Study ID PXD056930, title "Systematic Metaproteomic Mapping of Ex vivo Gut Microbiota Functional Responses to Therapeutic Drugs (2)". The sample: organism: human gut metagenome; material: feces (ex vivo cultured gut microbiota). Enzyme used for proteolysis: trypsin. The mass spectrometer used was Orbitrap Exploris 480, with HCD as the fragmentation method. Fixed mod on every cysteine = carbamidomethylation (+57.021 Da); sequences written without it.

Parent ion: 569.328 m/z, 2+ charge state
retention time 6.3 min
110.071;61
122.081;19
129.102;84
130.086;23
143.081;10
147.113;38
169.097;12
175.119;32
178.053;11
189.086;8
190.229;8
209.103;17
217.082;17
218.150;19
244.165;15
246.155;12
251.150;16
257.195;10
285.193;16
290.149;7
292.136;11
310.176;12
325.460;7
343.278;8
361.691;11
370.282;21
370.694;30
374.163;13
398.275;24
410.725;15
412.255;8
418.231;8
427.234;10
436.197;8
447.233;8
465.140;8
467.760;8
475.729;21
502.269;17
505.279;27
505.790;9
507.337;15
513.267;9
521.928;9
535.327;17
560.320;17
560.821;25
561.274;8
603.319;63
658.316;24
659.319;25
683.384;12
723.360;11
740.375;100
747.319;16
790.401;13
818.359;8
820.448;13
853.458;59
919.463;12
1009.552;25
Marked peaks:
| m/z | ion |
|---|---|
| 740.38 | y7 |
| 603.32 | y6 |
| 110.07 | imm. H |
| 853.46 | y8 |
| 175.12 | y1 |
| 370.69 | y7^2+ |
| 505.28 | y10^2+ |
| 1009.55 | y10 |
| 560.82 | precursor-NH3^2+ |
| 398.28 | b4 |
| 370.28 | a4 |
| 535.33 | b5 |
| 560.32 | precursor-H2O^2+ |
| 502.27 | y5 |
| 251.15 | internal LH |
| 285.19 | b3 |
| 507.34 | a5 |
| 169.10 | b2-NH3 |
| 310.18 | b6-NH3^2+ |
| 246.16 | y2 |
| 361.69 | y7-H2O^2+ |
| 723.36 | y7-NH3 |
| 143.08 | internal AA |
| 427.23 | y8^2+ |
| 257.20 | a3 |
| 418.23 | y8-H2O^2+ |
| 467.76 | y9-H2O^2+ |
Ranking:
  KGVLHTNAAAR, probability 0.99
Modified residues: none | Monoisotopic mass: 1136.6414 Da | Intensity explained: 56% | Cleavages seen: 7 of 10 | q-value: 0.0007 | Measured neutral mass: 1136.641 Da | Order taken from the database: G2-V3, N7-A9